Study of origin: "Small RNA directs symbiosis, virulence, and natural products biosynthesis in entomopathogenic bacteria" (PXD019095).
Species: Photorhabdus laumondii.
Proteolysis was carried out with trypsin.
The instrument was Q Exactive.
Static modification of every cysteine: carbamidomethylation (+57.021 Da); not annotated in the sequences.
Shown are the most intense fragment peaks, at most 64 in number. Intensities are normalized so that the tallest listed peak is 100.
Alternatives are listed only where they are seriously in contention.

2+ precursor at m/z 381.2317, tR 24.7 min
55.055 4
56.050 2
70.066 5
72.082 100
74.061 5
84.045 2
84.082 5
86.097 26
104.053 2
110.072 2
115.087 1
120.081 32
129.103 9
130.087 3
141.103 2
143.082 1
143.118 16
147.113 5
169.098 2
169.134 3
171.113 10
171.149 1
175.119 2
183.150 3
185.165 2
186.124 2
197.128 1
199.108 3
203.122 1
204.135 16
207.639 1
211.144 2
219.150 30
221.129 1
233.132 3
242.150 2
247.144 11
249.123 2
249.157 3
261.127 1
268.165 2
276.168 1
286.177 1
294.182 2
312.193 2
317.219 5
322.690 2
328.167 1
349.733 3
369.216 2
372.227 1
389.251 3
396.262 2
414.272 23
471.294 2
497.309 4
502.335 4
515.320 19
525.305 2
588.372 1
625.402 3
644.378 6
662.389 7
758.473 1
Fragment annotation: 147.113 is y1, 204.135 is y2, 317.219 is y3, 414.272 is y4, 207.639 is y4(2+), 515.320 is y5, 662.389 is y6, 247.144 is b2, 129.103 is y1-H2O, 130.087 is y1-NH3, 186.124 is y2-H2O, 396.262 is y4-H2O, 497.309 is y5-H2O, 249.157 is y5-H2O(2+), 644.378 is y6-H2O, 322.690 is y6-H2O(2+), 219.150 is a2, 372.227 is parent-H2O(2+), 143.118 is internal IG-CO, 171.113 is internal IG, 183.150 is internal PI-CO, 199.108 is internal TP, 211.144 is internal PI, 221.129 is internal FT-CO, 249.123 is internal FT, 268.165 is internal PIG, 294.182 is internal TPI-H2O, 312.193 is internal TPI, 369.216 is internal TPIG, 70.066 is Imm-P, 72.082 is Imm-V, 74.061 is Imm-T, 84.082 is Imm-K-NH3, 86.097 is Imm-L/I, 120.081 is Imm-F
Best hit: VFTPIGK (prob. 99%)
Chemical formula: C37H60N8O9; Theoretical neutral mass: 760.4483 Da; Error: +0.7 ppm; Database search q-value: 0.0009; Organism: Photorhabdus laumondii; Neutral mass: 760.449 Da